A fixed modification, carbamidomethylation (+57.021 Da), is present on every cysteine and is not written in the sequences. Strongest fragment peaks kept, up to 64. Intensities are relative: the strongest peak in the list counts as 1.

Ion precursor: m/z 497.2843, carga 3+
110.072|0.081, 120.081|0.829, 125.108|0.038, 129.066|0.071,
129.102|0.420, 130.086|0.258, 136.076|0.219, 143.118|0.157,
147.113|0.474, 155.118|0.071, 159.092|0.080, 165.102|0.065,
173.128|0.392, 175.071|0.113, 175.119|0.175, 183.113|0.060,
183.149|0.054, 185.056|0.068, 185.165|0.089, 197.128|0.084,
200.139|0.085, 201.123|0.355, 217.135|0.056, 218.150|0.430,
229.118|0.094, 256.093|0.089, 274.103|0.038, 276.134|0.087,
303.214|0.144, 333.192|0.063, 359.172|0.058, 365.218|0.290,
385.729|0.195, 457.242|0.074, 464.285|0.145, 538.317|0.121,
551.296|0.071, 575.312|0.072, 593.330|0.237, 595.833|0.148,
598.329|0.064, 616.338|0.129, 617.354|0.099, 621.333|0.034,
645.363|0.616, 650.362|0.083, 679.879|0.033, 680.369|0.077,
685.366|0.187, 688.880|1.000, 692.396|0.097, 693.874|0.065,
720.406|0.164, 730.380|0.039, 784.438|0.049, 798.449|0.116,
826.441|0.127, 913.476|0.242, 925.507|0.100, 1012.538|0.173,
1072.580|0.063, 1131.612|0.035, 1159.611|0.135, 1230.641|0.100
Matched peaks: 120.081 is immonium F; 129.102 is y_1-H2O; 130.086 is y_1-NH3; 147.113 is y_1; 173.128 is a_2; 183.113 is y_3++; 200.139 is y_2-H2O; 201.123 is b_2; 218.150 is y_2; 229.118 is int VE; 365.218 is y_3; 464.285 is y_4; 538.317 is y_9++; 593.330 is y_5; 595.833 is y_10++; 645.363 is y_11++; 679.879 is y_12-H2O++; 680.369 is y_12-NH3++; 685.366 is b_6; 688.880 is y_12++; 692.396 is y_6; 798.449 is b_7
Call: LSVDRNLVEVFAK
Match confidence: confident, 99%
Other candidates: n/a
Formula: C67H112N18O20; Theoretical neutral mass: 1488.8300 Da; Error: +0.7 ppm; Explained intensity: 62%; Bond coverage: 11 of 12; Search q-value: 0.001; Precursor neutral mass: 1488.831 Da

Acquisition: The protease used was trypsin. Source instrument: Q Exactive HF.